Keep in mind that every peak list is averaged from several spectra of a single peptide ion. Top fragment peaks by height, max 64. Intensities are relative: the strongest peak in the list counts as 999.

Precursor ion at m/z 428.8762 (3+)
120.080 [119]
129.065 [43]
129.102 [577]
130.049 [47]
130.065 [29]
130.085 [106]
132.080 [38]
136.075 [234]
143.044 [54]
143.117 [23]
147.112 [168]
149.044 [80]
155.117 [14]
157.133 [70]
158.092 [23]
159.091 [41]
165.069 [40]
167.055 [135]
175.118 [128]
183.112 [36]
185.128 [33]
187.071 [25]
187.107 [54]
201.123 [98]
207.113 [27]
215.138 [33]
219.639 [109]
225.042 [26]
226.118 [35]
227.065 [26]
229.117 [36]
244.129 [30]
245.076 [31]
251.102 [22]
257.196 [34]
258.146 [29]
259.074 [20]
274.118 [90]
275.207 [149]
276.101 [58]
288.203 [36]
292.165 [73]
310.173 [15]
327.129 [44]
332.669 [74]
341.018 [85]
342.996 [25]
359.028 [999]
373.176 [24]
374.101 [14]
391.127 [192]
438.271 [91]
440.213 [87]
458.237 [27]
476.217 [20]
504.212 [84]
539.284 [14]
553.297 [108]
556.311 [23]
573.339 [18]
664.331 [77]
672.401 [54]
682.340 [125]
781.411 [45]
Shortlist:
- M[Oxidation]QDLVEDYKK [near certain, 99%]
Formula: C55H89N13O20S | Calculated monoisotopic mass: 1283.6068 Da | Share of listed intensity explained: 46%
Explained peaks:
m/z 147.112: y_1
m/z 275.207: y_2
m/z 438.271: y_3
m/z 219.639: y_3 2+
m/z 553.297: y_4
m/z 682.340: y_5
m/z 781.411: y_6
m/z 276.101: b_2
m/z 391.127: b_3
m/z 504.212: b_4
m/z 129.102: y_1-H2O
m/z 130.085: y_1-NH3
m/z 257.196: y_2-H2O
m/z 664.331: y_5-H2O
m/z 332.669: y_5-H2O 2+
m/z 259.074: b_2-NH3
m/z 327.129: b_3-CH4SO
m/z 374.101: b_3-NH3
m/z 440.213: b_4-CH4SO
m/z 539.284: b_5-CH4SO
m/z 476.217: a_4
m/z 136.075: immonium Y

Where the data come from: Organism of origin: Homo sapiens. The spectra were recorded with HCD fragmentation.